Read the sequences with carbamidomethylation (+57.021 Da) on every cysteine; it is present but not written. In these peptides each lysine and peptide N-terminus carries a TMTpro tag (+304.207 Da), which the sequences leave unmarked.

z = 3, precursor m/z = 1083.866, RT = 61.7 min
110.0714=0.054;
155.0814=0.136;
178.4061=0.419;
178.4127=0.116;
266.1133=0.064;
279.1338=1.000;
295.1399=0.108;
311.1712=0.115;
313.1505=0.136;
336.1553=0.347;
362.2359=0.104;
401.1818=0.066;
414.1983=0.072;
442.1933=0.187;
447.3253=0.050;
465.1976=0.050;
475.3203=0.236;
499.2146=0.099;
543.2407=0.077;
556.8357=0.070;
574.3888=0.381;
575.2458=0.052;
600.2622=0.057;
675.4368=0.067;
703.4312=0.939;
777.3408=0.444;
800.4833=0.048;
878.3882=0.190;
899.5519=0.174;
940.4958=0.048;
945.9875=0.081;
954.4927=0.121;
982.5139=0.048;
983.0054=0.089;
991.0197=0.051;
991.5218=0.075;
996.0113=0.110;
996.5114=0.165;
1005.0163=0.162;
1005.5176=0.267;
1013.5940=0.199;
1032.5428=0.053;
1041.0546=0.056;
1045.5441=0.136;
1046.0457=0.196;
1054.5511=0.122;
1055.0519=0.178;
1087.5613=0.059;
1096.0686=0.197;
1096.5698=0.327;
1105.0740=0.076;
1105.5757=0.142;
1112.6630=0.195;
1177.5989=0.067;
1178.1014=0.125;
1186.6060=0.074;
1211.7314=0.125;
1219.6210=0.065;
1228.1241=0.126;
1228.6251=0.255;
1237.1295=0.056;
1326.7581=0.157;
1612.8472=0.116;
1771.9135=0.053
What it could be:
1) GLVEPVNVVDNGDGTHTVTYTPSQEGPY | confident
Share of listed intensity explained: 86% | Bond coverage: 20 of 27 | Organism: Homo sapiens | Precursor neutral mass: 3248.576 Da | Termini: one end was not made by the enzyme | Order not fixed by the main ion series: N11-D13, G14-H16, P22-Q24, P27-Y28
Marked peaks:
279.1338 → y2
703.4312 → b4
777.3408 → y7
574.3888 → b3
336.1553 → y3
1096.5698 → b19-NH3++
1005.5176 → b17++ M+1
1228.6251 → b21-NH3++
475.3203 → b2
1013.5940 → b7
1096.0686 → b19-H2O++
1046.0457 → b18-NH3++
1112.6630 → b8
878.3882 → y8
442.1933 → internal PSQE
1055.0519 → b18++ M+1
899.5519 → b6
996.5114 → b17-NH3++
1005.0163 → b17++
1326.7581 → b10
1105.5757 → b19++ M+1
155.0814 → internal GP
313.1505 → internal PSQ
1045.5441 → b18-H2O++
1228.1241 → b21-H2O++
1211.7314 → b9
1178.1014 → b20-NH3++
1054.5511 → b18++
954.4927 → b16++
1612.8472 → b13
311.1712 → internal PVN
996.0113 → b17-H2O++
295.1399 → internal PSQ-H2O
362.2359 → b1
499.2146 → internal PSQEG
945.9875 → b16-NH3++
1105.0740 → b19++
1186.6060 → b20++
414.1983 → internal TPSQ
1177.5989 → b20-H2O++
675.4368 → a4
1237.1295 → b21++
110.0714 → imm(H)
575.2458 → y5-H2O
447.3253 → a2
465.1976 → y4
800.4833 → b5

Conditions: Biological source: Homo sapiens. Conditions of this sample: strain: HCT116; material: cell lysate; extract: soluble fraction after 48-58 °C heat gradient; multiplexed treatments: water control, O-acetyl-ADP-ribose, ADP-ribose, nicotinamide, NAD, AMP (1 mM each). Protease used: trypsin. Which instrument and fragmentation? Orbitrap Fusion Lumos and HCD.